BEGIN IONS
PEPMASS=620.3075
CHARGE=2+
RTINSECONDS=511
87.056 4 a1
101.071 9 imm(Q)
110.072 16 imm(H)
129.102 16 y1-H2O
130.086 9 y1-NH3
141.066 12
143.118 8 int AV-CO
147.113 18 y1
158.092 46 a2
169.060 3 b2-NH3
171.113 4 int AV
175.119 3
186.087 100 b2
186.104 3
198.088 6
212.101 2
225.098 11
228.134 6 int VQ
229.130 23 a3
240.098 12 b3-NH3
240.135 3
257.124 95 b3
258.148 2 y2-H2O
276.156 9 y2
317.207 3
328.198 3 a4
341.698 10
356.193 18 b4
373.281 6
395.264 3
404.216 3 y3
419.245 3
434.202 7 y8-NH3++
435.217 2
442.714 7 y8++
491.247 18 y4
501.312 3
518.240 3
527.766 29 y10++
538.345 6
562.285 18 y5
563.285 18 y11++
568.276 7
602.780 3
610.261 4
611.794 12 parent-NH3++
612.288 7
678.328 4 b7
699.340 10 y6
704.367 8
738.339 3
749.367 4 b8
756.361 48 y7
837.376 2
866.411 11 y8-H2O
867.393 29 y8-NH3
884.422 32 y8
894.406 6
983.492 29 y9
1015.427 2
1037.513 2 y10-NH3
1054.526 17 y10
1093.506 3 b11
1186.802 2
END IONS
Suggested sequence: NAAVQGHASQEK - 99%
Elemental formula: C50H82N18O19
Explained intensity: 85%
From protein: Talin-1 (TLN1, Q9Y490)

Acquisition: Origin (species): Homo sapiens. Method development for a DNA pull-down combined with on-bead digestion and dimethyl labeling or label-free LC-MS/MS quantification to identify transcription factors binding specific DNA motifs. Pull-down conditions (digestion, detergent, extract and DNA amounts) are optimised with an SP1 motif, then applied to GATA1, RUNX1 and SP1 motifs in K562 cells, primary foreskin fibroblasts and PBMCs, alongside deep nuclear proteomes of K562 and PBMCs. Sample conditions: material: peripheral blood mononuclear cell nuclear extract; treatment: none (nuclear proteome); extract: nuclear extract, FASP digest; method: label-free, SAX fractionation; fraction: SAX pH 11. The data were collected using HCD fragmentation.